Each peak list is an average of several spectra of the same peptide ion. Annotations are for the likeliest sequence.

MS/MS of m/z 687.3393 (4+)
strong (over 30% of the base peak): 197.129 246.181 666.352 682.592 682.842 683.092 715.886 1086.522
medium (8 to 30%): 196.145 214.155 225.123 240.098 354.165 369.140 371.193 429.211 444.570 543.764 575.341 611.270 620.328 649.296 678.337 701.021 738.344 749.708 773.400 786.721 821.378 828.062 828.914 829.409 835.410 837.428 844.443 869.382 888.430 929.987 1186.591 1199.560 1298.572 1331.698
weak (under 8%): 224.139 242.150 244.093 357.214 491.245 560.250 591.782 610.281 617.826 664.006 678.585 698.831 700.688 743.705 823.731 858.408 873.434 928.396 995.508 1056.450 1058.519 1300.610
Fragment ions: 246.181: y2, 575.341: y5, 844.443: y8, 617.826: y11 2+, 1331.698: y12, 666.352: y12 2+, 444.570: y12 3+, 715.886: y13 2+, 773.400: y14 2+, 837.428: y15 2+, 873.434: y22 3+, 242.150: b2, 371.193: b3, 1300.610: b22 2+, 357.214: y3-H2O, 828.914: y15-NH3 2+, 224.139: b2-H2O, 225.123: b2-NH3, 354.165: b3-NH3, 610.281: b5-H2O, 611.270: b5-NH3, 738.344: b6-H2O, 869.382: b7-H2O, 1298.572: b10-H2O, 214.155: a2, 682.842: precursor-H2O 4+, 197.129: internal-VP, 244.093: internal-QD, 683.092: precursor-H2O 4+ isotope, 829.409: y15-NH3 2+ isotope
Hits:
1. QLEQEQMK(+58.01)QDVPSFRPGDTVEVK, 0.99
Calculated mass: 2745.3280 Da; Matched intensity: 60%; Bond coverage: 12 of 22; From protein: Large ribosomal subunit protein bL19 (rplS, P0A7K6); Protein positions: 7-29; Species: Escherichia coli; Order not fixed by the main ion series: Q4-K8, S13-R15, P16-D18, T19-E21

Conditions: Biological source: Escherichia coli. Peptides were fragmented with HCD.